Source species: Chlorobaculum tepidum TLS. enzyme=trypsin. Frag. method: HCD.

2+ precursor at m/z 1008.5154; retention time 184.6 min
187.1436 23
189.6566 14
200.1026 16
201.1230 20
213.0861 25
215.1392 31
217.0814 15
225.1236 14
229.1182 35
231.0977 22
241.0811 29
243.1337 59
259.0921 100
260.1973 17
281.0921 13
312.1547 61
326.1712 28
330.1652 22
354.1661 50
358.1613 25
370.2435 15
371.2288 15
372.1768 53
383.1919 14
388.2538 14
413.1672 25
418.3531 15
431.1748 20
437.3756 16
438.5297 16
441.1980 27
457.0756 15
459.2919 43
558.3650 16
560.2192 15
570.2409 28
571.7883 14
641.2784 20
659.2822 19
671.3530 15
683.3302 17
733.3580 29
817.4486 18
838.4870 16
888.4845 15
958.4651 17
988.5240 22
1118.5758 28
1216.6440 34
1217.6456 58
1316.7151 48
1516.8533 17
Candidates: {"EELESIVVETAEEVAQLK": 0.90}
PTMs: none
Formula: C87H146N20O34
Monoisotopic mass: 2015.0310 Da
Error: -7.3 ppm
Bond coverage: 8 of 17
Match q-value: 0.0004
Neutral mass: 2015.016 Da
Interpreted peaks:
m/z 231.0977: a2
m/z 241.0811: b2-H2O
m/z 259.0921: b2
m/z 260.1973: y2
m/z 312.1547: int LES-H2O
m/z 330.1652: int LES
m/z 354.1661: b3-H2O
m/z 358.1613: int EEV
m/z 370.2435: y3-H2O
m/z 371.2288: y3-NH3
m/z 372.1768: b3
m/z 388.2538: y3
m/z 431.1748: int ETAE
m/z 459.2919: y4
m/z 558.3650: y5
m/z 570.2409: b5-H2O
m/z 683.3302: b6-H2O
m/z 988.5240: y9
m/z 1216.6440: y11